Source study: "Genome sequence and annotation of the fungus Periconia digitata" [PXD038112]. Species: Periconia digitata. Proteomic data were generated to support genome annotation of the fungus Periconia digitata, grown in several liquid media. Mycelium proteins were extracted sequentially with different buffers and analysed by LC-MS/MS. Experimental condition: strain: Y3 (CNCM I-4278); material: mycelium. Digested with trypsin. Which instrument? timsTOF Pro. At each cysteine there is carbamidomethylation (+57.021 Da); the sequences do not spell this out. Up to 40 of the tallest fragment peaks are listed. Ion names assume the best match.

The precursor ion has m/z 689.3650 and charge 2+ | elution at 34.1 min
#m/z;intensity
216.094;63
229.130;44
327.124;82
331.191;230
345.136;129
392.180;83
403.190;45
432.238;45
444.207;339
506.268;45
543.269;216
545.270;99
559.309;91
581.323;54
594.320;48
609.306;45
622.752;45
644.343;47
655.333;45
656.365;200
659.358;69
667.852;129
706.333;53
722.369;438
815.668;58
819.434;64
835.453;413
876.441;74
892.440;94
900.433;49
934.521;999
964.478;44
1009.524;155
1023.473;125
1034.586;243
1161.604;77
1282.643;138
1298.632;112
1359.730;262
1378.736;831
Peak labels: b(3)-H2O (327.124), y(3) (331.191), b(3) (345.136), internal LYD (392.180), b(4) (444.207), b(5) (543.269), y(5) (559.309), y(10)^2 (581.323), b(6) (656.365), y(6) (722.369), b(7) (819.434), y(7) (835.453), y(8) (934.521)
Top candidate: (+42.01)-SSQVVLYDLPSK
Assignment confidence: 0.99
PTMs: acetylation on the N-terminus; Precursor mass error: -2.4 ppm; Share of listed intensity explained: 52%; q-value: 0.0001; Protein match: Uncharacterized protein (PDIGIT_LOCUS14585, A0A9W4XRY2); Protein positions: 2-13; Species: Periconia digitata; Neutral mass: 1376.715 Da